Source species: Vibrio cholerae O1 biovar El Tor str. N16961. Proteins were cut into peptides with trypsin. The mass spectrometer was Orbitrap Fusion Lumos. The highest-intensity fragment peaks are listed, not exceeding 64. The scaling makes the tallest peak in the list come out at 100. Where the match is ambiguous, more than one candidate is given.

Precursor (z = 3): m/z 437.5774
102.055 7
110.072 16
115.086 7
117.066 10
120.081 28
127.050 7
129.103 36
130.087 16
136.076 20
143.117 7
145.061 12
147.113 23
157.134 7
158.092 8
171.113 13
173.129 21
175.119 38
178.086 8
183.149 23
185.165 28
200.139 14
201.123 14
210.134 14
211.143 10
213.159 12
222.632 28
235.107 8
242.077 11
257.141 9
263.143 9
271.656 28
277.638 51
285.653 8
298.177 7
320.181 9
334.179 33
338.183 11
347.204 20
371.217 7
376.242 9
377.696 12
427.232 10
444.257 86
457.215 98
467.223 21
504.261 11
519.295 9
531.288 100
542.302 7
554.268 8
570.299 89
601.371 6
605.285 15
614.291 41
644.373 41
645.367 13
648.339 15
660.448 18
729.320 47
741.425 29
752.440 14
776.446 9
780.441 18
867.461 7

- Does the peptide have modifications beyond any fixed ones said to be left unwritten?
  No, none to report.

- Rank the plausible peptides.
  GRQDLPLSPTAR - near certain, 99%

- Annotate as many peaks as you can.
  531.288,y5
457.215,b4
570.299,b5
444.257,y4
644.373,y6
175.119,y1
334.179,b6++
741.425,y7
222.632,y4++
183.149,internal-LP-CO
173.129,internal-LS-CO
347.204,y3
780.441,b7
752.440,a7
201.123,internal-LS
211.143,internal-LP
427.232,y4-NH3
257.141,y5-H2O++
285.653,b5++
158.092,y1-NH3
371.217,y7++
867.461,b8
298.177,internal-PLS
542.302,a5